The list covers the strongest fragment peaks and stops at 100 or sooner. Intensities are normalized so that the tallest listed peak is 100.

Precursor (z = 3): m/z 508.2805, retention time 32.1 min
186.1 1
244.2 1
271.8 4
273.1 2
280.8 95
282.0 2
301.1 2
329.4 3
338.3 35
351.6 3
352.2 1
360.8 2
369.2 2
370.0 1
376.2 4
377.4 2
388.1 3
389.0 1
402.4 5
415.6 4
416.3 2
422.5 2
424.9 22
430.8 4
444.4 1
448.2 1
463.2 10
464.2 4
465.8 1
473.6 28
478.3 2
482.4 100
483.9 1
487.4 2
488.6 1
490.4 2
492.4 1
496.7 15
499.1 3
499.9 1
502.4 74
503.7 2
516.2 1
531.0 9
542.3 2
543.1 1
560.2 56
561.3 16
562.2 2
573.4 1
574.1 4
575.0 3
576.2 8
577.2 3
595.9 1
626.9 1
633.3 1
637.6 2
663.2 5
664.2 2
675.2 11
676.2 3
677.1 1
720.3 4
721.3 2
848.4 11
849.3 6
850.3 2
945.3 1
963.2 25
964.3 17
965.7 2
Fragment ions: [(273.1, "a1"), (280.8, "y3²⁺"), (301.1, "b1"), (338.3, "y4²⁺"), (351.6, "b5-H2O²⁺"), (360.8, "b5²⁺"), (376.2, "y1"), (415.6, "b6-H2O²⁺"), (424.9, "b6²⁺"), (430.8, "y6²⁺"), (463.2, "y2"), (464.2, "y2 iso1"), (482.4, "b7²⁺"), (502.4, "precursor-H2O³⁺"), (531.0, "b8²⁺"), (542.3, "y3-H2O"), (560.2, "y3"), (561.3, "y3 iso1"), (574.1, "b9²⁺"), (576.2, "b3"), (577.2, "b3 iso1"), (663.2, "b4"), (664.2, "b4 iso1"), (675.2, "y4"), (676.2, "y4 iso1"), (720.3, "b5"), (721.3, "b5 iso1"), (848.4, "b6"), (849.3, "b6 iso1"), (963.2, "b7"), (964.3, "b7 iso1")]
Proposed peptide: [TMT6plex]-AFQSGQDPSK[TMT6plex] (confidence 0.99)
Modifications: a TMT 6/10/11-plex tag on the N-terminus and a TMT 6/10/11-plex tag on K10
Formula: C61[13C]8H109N15[15N]2O21
Theoretical neutral mass: 1521.8193 Da
Mass error: +0.2 ppm
Share of listed intensity explained: 83%
Source protein: Ankyrin-2 (Ank2, Q8C8R3)
Position in protein: 1956-1965
Species: Mus musculus
Measured neutral mass: 1521.820 Da
Residues whose order the peaks leave open: F2-Q3

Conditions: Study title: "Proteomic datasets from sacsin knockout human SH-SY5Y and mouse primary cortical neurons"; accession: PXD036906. The sample derives from Mus musculus. Digested with trypsin. Fragmentation: CID. Expect fragment mass errors of up to 0.5 m/z.